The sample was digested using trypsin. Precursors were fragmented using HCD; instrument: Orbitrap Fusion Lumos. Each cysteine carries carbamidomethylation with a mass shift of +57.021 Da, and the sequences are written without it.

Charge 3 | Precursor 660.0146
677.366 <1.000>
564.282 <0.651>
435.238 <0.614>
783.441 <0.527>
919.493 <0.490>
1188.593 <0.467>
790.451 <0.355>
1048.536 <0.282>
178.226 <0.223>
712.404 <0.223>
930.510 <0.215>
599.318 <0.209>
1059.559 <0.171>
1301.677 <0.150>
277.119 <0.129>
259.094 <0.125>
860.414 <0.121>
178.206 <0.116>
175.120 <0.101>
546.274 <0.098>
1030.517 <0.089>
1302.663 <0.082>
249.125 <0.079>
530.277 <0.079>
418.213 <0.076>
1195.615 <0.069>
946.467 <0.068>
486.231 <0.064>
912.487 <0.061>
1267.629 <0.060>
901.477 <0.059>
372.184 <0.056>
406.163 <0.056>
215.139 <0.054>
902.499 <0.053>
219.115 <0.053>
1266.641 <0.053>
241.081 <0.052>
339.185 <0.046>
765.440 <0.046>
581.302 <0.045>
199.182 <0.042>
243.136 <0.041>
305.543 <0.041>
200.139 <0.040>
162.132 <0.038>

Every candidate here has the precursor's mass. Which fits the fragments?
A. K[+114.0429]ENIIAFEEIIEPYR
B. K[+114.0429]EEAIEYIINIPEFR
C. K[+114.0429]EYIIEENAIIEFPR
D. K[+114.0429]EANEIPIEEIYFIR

Answer: A

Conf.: 99%
Labelled peaks: y1 at 175.120, EI-CO internal at 215.139, AF internal at 219.115, EE-H2O internal at 241.081, EI internal at 243.136, FE-CO internal at 249.125, EE internal at 259.094, FE internal at 277.119, y5 2+ at 339.185, FEE internal at 406.163, y3-NH3 at 418.213, y3 at 435.238, b3 at 486.231, b8 2+ at 530.277, y4-H2O at 546.274, y4 at 564.282, b4-H2O at 581.302, b4 at 599.318, y5 at 677.366, b5 at 712.404, b6 at 783.441, y6 at 790.451, y7-H2O at 901.477, y7 at 919.493, b7 at 930.510, y8-H2O at 1030.517, y8 at 1048.536, b8 at 1059.559, b9 at 1188.593, y9 at 1195.615, y10 at 1266.641, b10 at 1301.677